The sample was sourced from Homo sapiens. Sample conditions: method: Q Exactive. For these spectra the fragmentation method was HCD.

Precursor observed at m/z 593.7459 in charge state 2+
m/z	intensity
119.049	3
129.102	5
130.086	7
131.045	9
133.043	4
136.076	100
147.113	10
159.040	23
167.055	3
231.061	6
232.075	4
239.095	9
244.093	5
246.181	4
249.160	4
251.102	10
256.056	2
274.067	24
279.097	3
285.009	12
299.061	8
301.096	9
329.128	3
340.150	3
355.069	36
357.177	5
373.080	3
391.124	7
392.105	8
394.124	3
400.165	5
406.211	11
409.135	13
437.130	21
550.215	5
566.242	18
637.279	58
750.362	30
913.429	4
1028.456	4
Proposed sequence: [+43.0058]-DDYIAC[+57.0215]C[+57.0215]VK (99%)
Formula: C48H75N13O18S2
Calculated mass: 1185.4794 Da
Precursor mass error: -1.9 ppm
Intensity explained: 76%
Source protein: Sorcin (SRI, P30626)
Residues: 157-165
Taxon: Homo sapiens
Observed mass: 1185.477 Da
Order not fixed by the main ion series: none
Marked peaks: 136.076 Imm-Y, 637.279 y5, 750.362 y6, 274.067 b2, 159.040 b1, 437.130 b3, 566.242 y4, 409.135 a3, 406.211 y3, 251.102 int. DY-CO, 147.113 y1, 131.045 a1, 392.105 int. AC[+57.0215]C[+57.0215], 130.086 y1-NH3, 550.215 b4, 129.102 y1-H2O, 246.181 y2, 133.043 Imm-C(cam), 913.429 y7, 1028.456 y8, 232.075 int. AC[+57.0215], 279.097 int. DY, 256.056 b2-H2O